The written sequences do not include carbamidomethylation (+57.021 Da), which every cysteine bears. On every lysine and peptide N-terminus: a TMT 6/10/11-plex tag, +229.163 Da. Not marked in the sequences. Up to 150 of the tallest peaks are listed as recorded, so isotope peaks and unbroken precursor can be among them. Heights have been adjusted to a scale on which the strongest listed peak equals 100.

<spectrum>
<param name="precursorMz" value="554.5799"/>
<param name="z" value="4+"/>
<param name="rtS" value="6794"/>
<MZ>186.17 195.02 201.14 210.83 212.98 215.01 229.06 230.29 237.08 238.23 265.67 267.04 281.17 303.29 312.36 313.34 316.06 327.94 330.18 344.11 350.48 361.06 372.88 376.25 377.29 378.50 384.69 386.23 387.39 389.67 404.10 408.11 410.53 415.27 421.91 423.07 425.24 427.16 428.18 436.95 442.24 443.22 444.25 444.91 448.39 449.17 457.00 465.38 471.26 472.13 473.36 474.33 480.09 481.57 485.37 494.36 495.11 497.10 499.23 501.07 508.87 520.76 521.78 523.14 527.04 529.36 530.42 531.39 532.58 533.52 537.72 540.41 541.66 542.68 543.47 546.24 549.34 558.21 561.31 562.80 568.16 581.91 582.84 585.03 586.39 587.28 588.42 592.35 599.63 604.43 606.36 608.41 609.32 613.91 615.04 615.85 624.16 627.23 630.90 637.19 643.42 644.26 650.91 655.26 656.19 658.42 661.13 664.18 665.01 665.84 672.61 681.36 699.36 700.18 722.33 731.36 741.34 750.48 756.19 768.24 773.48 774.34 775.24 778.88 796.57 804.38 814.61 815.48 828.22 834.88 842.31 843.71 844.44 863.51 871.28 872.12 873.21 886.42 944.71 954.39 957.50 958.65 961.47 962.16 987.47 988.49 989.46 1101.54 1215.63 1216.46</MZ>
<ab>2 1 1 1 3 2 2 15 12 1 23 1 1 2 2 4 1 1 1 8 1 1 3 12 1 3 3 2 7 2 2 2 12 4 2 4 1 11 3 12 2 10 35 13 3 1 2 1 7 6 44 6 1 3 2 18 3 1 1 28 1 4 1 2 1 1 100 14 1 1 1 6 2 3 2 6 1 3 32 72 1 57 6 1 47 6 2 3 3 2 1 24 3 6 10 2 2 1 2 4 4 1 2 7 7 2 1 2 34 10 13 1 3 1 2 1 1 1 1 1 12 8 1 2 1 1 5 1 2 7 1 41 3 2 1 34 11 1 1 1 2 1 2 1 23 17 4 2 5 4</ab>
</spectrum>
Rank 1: MSLPDVDLDLKGPK
Match confidence: 0.99
Next best: none
Chemical formula: C91[13C]12H174N19[15N]3O28S
Precursor error: +0.1 ppm
Cleavages seen: 9 of 13
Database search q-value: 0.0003
Species: Homo sapiens
Measured neutral mass: 2214.290 Da
Fragment assignments: 376.25 (y1), 473.36 (y2), 237.08 (y2++), 530.42 (y3), 265.67 (y3++), 444.25 (y4++), 501.07 (y5++), 615.04 (y7++), 410.53 (y7+++), 672.61 (y8++), 828.22 (y11++), 561.31 (b3), 773.48 (b5), 436.95 (b6++), 987.47 (b7), 494.36 (b7++), 1215.63 (b9), 608.41 (b9++), 665.01 (b10++), 843.71 (b11++), 872.12 (b12++), 377.29 (y1 13C), 474.33 (y2 13C), 531.39 (y3 13C), 988.49 (b7 13C), 1216.46 (b9 13C)

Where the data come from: The analysed material came from Homo sapiens. Sample conditions: fraction: 18. The digestion used trypsin. Acquisition details: instrument Orbitrap Fusion Lumos, fragmentation CID. MS2 resolution: low (0.5 m/z tolerance).